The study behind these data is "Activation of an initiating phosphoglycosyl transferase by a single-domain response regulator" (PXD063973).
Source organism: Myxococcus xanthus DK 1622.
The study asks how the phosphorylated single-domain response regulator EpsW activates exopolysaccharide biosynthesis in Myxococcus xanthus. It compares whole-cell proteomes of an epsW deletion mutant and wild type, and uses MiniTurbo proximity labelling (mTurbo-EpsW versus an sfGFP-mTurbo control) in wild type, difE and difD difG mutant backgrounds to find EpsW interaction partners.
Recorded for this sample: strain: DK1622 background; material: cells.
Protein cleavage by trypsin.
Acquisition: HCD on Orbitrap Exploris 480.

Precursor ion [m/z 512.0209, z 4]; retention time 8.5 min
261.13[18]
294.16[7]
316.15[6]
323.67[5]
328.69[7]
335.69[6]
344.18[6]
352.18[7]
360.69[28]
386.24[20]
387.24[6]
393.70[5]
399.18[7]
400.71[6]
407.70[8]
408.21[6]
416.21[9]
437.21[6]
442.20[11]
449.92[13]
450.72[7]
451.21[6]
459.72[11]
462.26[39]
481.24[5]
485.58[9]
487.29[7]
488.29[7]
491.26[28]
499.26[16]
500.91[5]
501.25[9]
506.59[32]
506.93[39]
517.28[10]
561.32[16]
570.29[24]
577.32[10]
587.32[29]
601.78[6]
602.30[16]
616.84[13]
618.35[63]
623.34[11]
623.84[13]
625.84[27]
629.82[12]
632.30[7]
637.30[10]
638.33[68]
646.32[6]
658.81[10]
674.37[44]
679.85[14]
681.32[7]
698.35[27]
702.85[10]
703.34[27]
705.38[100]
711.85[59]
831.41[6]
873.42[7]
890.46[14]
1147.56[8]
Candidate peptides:
  KPTGDAQPPPKGAPTDTPAAK (prob. 90%)
Modified residues: none
Molecular formula: C89H145N25O30
Precursor mass error: -2.2 ppm
Matched intensity: 23%
Observed mass: 2044.054 Da
Identified fragments:
386.24,y4
400.71,y8^2
442.20,int. PTGDA
449.92,y14^3
481.24,b5-H2O
487.29,y5
499.26,b5
570.29,b6
577.32,y12^2
616.84,y13-H2O^2
623.34,b13^2
623.84,b13^2 isotope
625.84,y13^2
674.37,y14^2
681.32,b7-NH3
698.35,b7
Apparently also in the isolation window: LM[Oxidation]KQEGQSGVSEVK, 3+, precursor 512.60. Ions: b2 261.13, y4 462.26, b4 517.28, y5 561.32, y6 618.35, y7 705.38, b7 831.41, y9 890.46, y11 1147.56